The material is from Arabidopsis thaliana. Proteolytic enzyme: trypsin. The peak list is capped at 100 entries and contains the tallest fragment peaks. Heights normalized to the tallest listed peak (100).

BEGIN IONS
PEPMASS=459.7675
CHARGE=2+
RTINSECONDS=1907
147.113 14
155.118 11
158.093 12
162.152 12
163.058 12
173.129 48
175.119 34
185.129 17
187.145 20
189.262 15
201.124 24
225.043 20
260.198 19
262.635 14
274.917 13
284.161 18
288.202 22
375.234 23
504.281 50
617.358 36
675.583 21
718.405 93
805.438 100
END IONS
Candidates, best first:
1. ISTLESIR | 50%
2. ISTLESLR | 50%
Mass alone cannot separate the I and L versions.
Observed mass: 917.520 Da
Fragment ions (first sequence): y1 = 175.119 | y2 = 288.202 | y3 = 375.234 | y4 = 504.281 | y5 = 617.358 | y6 = 718.405 | y7 = 805.438 | b2 = 201.124 | y1-NH3 = 158.093 | b3-H2O = 284.161 | a2 = 173.129